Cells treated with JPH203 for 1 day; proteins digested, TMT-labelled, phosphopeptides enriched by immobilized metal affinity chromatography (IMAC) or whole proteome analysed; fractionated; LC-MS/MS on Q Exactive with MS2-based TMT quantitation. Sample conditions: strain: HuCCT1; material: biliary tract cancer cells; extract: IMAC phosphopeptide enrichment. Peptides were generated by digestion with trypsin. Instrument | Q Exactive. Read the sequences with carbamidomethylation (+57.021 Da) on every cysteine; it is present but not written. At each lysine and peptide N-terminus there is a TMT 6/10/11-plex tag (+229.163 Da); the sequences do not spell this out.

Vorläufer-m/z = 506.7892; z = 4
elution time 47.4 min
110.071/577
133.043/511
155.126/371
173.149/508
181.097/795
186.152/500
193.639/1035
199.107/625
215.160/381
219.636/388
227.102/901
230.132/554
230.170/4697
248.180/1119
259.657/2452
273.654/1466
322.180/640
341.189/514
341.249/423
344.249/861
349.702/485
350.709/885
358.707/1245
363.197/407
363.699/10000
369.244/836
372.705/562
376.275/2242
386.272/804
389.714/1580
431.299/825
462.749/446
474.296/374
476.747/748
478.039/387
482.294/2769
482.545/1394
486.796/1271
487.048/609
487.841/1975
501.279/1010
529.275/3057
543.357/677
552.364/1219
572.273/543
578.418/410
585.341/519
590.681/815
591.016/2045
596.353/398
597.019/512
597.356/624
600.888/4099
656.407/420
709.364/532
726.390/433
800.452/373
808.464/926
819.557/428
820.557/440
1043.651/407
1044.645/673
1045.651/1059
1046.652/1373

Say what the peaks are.
y1 +K (376.275); y3^2 +QK (431.299); y4^2 +I (487.841); y5^2 +E (552.364); y6^2 +P (600.888); b1 +R (386.272); b1^2 (193.639); b2^2 +C (273.654); b3^2 +P (322.180); y5-18^2 (543.357); b2-17 (529.275); b4-98 (726.390); b4-98^2 (363.699); b6-98^2 (476.747); prec-98^4 (482.294); int PE-28 (199.107); int PE (227.102); immonium C(cam) (133.043); intact tag (230.170); prec-98^4+i (482.545)

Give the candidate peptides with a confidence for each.
RCPT(ph)PEIQKK
Probability correct: 99%